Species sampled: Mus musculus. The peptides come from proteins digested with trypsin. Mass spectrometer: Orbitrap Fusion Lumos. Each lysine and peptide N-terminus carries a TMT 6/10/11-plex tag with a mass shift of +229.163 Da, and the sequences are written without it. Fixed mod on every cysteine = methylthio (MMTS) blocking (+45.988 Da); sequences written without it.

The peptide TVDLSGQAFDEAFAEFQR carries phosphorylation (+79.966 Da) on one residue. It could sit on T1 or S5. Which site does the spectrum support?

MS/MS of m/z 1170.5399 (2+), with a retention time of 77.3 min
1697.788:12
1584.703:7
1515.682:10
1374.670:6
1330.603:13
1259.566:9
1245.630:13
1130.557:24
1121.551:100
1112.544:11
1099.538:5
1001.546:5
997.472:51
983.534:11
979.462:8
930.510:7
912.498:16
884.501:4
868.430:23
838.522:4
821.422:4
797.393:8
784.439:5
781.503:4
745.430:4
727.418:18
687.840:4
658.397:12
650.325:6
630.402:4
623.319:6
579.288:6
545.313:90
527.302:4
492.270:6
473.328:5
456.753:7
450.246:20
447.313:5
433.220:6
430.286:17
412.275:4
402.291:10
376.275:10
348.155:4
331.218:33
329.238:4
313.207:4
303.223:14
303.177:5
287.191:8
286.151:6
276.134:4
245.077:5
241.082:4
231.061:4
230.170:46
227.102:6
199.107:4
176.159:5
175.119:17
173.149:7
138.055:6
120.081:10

ion(s): b1 at 331.218, b2 at 430.286 and b3 at 545.313 | fits: S5 | does not fit: T1. Answer: S5 (TVDLS(ph)GQAFDEAFAEFQR).

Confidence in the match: secure
Fragment annotation: 1121.551 prec-H3PO4++, 545.313 b3, 997.472 y8, 230.170 intact tag, 331.218 b1, 868.430 y7, 450.246 y3, 727.418 b5-H3PO4, 430.286 b2, 175.119 y1, 912.498 b7-H3PO4, 303.223 a1, 1245.630 b10-H3PO4, 1330.603 y11, 1697.788 y15-H3PO4, 658.397 b4, 983.534 b8-H3PO4, 120.081 Imm-F, 1515.682 y13, 402.291 a2, 1259.566 y10, 979.462 y8-H2O, 797.393 y6, 1584.703 y14-H3PO4, 650.325 y5, 1374.670 b11-H3PO4, 579.288 y4, 286.151 y2-NH3, 433.220 y3-NH3, 784.439 b6-H3PO4, 245.077 internal-DE, 303.177 y2, 527.302 b3-H2O, 276.134 internal-FQ, 630.402 a4, 348.155 internal-EAF, 412.275 b2-H2O